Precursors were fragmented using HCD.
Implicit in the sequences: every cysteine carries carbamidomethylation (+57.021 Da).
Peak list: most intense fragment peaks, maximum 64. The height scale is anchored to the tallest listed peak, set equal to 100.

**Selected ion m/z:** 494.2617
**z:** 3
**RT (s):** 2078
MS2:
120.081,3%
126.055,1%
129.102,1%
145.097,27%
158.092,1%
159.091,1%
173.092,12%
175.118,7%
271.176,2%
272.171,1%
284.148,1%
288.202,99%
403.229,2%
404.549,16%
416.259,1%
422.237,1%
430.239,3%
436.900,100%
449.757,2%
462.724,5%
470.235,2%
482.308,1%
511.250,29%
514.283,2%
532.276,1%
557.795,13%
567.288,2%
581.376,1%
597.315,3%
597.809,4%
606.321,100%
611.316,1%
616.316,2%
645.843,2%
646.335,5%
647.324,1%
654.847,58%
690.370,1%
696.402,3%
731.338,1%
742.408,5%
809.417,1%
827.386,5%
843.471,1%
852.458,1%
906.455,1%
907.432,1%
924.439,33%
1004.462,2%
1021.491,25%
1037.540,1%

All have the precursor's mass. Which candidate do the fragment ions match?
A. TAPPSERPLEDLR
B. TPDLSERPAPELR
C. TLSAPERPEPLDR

The answer is TAPPSERPLEDLR, option A. The matched b and y ions number 12 for A, 3 for B and 4 for C.

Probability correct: 99%
Peak labels: a2 at 145.097, y1-NH3 at 158.092, b2 at 173.092, y1 at 175.118, y2-NH3 at 271.176, y2 at 288.202, y3 at 403.229, y10+++ at 404.549, y11+++ at 436.900, y7++ at 449.757, internal-PSER at 470.235, y8++ at 514.283, y4 at 532.276, y9++ at 557.795, internal-PPSER at 567.288, y10-H2O++ at 597.315, y10-NH3++ at 597.809, y10++ at 606.321, y11-H2O++ at 645.843, y11-NH3++ at 646.335, y11++ at 654.847, y12++ at 690.370, y6 at 742.408